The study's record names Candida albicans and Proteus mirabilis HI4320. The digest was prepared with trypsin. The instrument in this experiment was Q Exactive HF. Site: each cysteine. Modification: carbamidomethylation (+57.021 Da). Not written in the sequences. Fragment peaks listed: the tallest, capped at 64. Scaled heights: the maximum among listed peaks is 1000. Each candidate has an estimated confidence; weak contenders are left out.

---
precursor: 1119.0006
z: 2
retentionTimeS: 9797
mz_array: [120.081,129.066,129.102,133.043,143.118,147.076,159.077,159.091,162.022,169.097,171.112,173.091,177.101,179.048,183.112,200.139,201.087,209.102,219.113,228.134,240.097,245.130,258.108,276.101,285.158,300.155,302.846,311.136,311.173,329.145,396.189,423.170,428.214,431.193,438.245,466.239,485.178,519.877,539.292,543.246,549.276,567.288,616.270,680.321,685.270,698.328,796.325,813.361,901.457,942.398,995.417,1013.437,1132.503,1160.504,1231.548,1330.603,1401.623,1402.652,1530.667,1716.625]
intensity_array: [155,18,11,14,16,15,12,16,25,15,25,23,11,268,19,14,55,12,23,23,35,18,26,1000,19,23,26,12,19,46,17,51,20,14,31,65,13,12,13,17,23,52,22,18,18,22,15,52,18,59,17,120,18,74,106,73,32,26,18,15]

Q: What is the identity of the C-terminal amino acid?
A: C, that is, cysteine.

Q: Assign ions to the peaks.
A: 120.081 immonium F, 133.043 immonium C(cam), 143.118 GI-CO internal, 171.112 GI internal, 173.091 EA-CO internal, 179.048 y1, 200.139 QV-CO internal, 201.087 EA internal, 209.102 AH internal, 219.113 AF internal, 228.134 QV internal, 240.097 EQ-H2O internal, 245.130 FP internal, 258.108 EQ internal, 276.101 y2, 285.158 QVG internal, 300.155 VAE internal, 311.136 AEQ-H2O internal, 311.173 b4-H2O, 329.145 AEQ internal, 423.170 y3, 428.214 VAEQ internal, 438.245 a5, 466.239 b5, 485.178 HTMD internal, 539.292 a6, 549.276 b6-H2O, 567.288 b6, 616.270 b12²⁺, 680.321 b7-H2O, 698.328 b7, 813.361 b8, 942.398 b9, 995.417 b10-H2O, 1013.437 b10, 1132.503 a11, 1160.504 b11, 1231.548 b12, 1330.603 b13

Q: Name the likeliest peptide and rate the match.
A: {"SGIAHTMDEAFAVAEQVGFPC": "99%"}

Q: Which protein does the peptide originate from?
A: Carbamoyl phosphate synthase large chain (carB, B4F2U1, Proteus mirabilis), residues 146 to 166.